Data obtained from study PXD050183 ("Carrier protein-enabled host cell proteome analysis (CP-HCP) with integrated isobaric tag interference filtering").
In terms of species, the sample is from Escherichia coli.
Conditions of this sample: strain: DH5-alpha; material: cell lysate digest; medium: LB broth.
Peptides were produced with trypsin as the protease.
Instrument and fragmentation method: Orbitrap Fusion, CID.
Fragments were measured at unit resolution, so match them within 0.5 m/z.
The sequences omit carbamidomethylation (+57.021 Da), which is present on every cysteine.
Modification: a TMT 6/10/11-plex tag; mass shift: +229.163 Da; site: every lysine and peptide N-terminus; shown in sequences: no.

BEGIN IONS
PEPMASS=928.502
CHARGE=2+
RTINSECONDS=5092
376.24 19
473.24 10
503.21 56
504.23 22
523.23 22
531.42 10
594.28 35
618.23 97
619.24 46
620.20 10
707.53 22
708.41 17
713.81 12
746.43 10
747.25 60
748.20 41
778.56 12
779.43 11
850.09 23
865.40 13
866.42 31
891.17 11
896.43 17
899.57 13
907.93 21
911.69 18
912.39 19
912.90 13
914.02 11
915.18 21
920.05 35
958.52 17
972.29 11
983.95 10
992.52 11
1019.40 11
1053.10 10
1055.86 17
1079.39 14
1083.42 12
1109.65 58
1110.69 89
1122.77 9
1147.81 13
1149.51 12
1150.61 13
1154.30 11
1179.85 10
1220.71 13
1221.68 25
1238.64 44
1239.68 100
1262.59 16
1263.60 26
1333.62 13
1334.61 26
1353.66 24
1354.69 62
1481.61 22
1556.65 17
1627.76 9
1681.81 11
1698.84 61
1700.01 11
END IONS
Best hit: ASDDEPFSALAFK
Confidence: secure
Mods: only the fixed ones
Chemical formula: C79[13C]8H132N16[15N]2O26
Intensity explained: 37%
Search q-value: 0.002
Protein match: Elongation factor G (fusA, P0A6N0)
Residues: 311-323
Measured neutral mass: 1854.989 Da
Specificity: one end was not made by the enzyme
Order not fixed by the main ion series: A1-D3, P6-F7, S8-A9
Labelled peaks:
618.23 → b_4
747.25 → b_5
1109.65 → y_8
503.21 → b_3
619.24 → b_4 13C
1238.64 → y_9
594.28 → y_3
1353.66 → y_10
504.23 → b_3 13C
707.53 → y_4
523.23 → y_2
376.24 → y_1
1262.59 → b_10
865.40 → y_6
1333.62 → b_11
778.56 → y_5 or y_12^2
1149.51 → b_9